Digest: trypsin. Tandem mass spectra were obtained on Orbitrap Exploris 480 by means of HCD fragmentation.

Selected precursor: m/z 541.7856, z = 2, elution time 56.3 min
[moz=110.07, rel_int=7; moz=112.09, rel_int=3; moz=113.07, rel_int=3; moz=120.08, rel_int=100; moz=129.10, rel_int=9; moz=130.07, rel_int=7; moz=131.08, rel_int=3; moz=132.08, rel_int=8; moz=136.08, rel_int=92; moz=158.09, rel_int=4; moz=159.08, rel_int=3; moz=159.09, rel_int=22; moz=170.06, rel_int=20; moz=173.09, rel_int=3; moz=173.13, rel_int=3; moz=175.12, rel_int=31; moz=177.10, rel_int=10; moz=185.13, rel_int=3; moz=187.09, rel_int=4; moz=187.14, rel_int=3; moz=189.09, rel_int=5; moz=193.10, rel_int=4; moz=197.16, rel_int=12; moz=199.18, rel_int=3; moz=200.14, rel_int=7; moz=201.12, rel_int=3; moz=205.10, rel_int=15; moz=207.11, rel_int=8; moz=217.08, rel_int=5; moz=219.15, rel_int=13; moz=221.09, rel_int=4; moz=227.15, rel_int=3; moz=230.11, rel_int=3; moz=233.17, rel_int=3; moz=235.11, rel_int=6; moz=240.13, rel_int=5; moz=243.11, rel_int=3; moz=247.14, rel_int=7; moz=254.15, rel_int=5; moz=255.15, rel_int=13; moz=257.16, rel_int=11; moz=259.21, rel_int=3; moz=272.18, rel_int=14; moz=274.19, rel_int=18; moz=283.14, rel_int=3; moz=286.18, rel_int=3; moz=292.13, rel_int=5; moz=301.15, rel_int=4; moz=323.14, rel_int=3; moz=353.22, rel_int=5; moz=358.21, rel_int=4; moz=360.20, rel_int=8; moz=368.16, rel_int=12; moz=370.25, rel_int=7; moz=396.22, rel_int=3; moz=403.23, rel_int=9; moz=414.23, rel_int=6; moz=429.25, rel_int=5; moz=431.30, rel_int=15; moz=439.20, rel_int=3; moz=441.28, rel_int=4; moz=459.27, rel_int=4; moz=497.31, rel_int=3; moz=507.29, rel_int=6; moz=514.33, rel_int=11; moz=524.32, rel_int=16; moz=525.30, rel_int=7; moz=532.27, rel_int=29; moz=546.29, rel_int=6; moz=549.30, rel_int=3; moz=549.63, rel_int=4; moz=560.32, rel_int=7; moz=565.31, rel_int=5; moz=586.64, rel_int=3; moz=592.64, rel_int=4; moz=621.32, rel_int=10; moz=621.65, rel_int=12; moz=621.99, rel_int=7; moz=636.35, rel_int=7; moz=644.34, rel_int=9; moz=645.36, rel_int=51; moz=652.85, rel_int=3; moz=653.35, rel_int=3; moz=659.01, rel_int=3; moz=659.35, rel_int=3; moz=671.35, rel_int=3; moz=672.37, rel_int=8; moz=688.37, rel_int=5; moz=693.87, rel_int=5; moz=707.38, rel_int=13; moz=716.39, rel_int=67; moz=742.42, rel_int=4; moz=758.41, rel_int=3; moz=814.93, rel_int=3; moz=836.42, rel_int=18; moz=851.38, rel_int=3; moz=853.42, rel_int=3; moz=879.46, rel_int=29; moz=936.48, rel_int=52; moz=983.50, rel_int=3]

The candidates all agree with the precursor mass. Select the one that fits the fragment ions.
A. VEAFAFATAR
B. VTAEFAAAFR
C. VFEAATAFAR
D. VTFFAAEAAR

Which one? C, VFEAATAFAR. How many b and y ions match? 4 for A, 3 for B, 7 for C and 3 for D.

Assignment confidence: 0.99
Labelled peaks: 120.08 is imm(F), 175.12 is y1, 836.42 is y8, 219.15 is a2, 707.38 is y7, 636.35 is y6, 247.14 is b2, 565.31 is y5, 158.09 is y1-NH3, 112.09 is imm(R-NH3), 983.50 is y9
Probably mixed in: FGYALEEVR, charge 2, m/z 542.28; its peaks: 205.10 is b2, 274.19 is y2, 368.16 is b3, 403.23 is y3, 439.20 is b4, 532.27 is y4, 645.36 is y5, 716.39 is y6, 879.46 is y7, 936.48 is y8